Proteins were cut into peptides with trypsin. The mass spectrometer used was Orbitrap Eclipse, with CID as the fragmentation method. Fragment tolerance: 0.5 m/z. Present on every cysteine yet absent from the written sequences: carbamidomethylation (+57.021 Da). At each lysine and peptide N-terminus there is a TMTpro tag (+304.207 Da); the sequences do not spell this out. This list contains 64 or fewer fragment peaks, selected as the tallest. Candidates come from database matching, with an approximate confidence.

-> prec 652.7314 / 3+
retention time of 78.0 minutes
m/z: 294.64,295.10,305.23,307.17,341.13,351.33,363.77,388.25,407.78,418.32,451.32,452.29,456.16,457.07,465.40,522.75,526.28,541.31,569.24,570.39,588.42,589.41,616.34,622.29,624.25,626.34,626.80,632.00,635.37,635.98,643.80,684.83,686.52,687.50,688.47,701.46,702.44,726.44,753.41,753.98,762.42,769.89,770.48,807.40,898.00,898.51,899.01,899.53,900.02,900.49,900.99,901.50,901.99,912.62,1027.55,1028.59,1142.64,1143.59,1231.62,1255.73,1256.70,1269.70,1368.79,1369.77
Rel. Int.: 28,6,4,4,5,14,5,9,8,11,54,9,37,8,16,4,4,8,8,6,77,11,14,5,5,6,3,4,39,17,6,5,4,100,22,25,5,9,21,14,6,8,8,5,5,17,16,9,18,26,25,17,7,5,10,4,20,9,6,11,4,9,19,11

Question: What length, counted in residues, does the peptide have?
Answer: 12 residues in total.

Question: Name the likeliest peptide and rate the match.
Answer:
#1 IGLVPQDDILHK 0.99

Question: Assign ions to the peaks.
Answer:
y1 451.32
y3 701.46
y3^2 351.33
y4^2 407.78
y5^2 465.40
y6^2 522.75
y8 1269.70
y8^2 635.37
y11^2 769.89
b1 418.32
b4 687.50
b6 912.62
b8 1142.64
b9 1255.73
b11^2 753.41
y8-H2O^2 626.34
y2^2 or b3^2 294.64
y2 or b3 588.42
b7 or y6-NH3 1027.55
y9 or b10 1368.79
y1 iso1 452.29
b4 iso1 688.47
y3 iso1 702.44
b8 iso1 1143.59
b9 iso1 1256.70

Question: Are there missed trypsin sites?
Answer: None present.

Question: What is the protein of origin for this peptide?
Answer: ABC transporter ATP-binding protein (KY5_1710c, A0A291Q5C0), residues 400 to 411; the same sequence is also encoded elsewhere (other genes: 1).

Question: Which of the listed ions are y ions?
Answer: y1, y3, y4, y5, y6, y8 and y11.